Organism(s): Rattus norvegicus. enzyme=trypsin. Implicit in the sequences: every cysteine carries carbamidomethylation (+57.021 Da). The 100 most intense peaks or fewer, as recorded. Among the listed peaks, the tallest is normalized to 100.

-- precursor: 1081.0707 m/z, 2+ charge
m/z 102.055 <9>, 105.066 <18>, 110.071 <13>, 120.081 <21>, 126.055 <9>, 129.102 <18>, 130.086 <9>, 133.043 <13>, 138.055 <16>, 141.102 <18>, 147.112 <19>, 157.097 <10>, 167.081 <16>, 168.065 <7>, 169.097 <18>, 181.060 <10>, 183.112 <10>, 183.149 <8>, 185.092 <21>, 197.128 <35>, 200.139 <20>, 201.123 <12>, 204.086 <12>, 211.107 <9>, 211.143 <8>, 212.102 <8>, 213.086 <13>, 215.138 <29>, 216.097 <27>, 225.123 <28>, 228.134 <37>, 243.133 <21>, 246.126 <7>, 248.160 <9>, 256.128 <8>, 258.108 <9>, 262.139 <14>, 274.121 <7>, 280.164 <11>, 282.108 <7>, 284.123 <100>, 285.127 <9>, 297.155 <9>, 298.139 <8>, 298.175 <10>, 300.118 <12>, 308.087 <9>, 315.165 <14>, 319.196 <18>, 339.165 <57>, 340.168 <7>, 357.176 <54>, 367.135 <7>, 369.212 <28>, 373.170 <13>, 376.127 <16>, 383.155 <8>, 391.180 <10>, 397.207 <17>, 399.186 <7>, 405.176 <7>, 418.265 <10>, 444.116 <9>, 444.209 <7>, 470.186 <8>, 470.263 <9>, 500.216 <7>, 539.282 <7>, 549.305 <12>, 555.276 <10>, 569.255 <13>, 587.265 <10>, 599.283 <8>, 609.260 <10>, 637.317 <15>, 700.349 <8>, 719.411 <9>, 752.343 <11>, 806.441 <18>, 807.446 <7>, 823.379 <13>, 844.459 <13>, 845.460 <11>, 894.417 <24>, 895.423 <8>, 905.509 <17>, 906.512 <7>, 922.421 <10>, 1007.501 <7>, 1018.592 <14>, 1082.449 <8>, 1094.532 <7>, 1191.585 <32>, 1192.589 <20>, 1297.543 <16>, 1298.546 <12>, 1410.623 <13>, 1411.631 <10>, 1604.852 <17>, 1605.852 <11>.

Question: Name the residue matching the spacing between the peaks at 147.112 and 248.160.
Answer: Taking the difference yields 101.048, in agreement with threonine (T), residue mass 101.048.

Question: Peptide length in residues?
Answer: Number of residues: 21.

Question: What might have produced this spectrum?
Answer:
- EINLSPDSTSVIVSGLMVATK (99%)

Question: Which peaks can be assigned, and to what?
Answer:
147.112: y1 +K
248.160: y2 +T
319.196: y3 +A
418.265: y4 +V
549.305: y5 +M
719.411: y7 +GL
806.441: y8 +S
905.509: y9 +V
1018.592: y10 +I
1604.852: y16
243.133: b2 +EI
357.176: b3 +N
470.263: b4 +L
129.102: y1-H2O
130.086: y1-NH3
225.123: b2-H2O
339.165: b3-H2O
539.282: b5-H2O
637.317: b6-NH3
752.343: b7-NH3
102.055: a1
215.138: a2
280.164: int(LSP-H2O)
282.108: int(SPD-H2O)
297.155: int(NLS-H2O)
298.175: int(LSP)
300.118: int(SPD)
315.165: int(NLS)
587.265: int(PDSTSV)
340.168: b3-H2O iso1
807.446: y8 iso1
906.512: y9 iso1
1605.852: y16 iso1

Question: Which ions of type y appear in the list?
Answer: y1, y2, y3, y4, y5, y7, y8, y9, y10 and y16.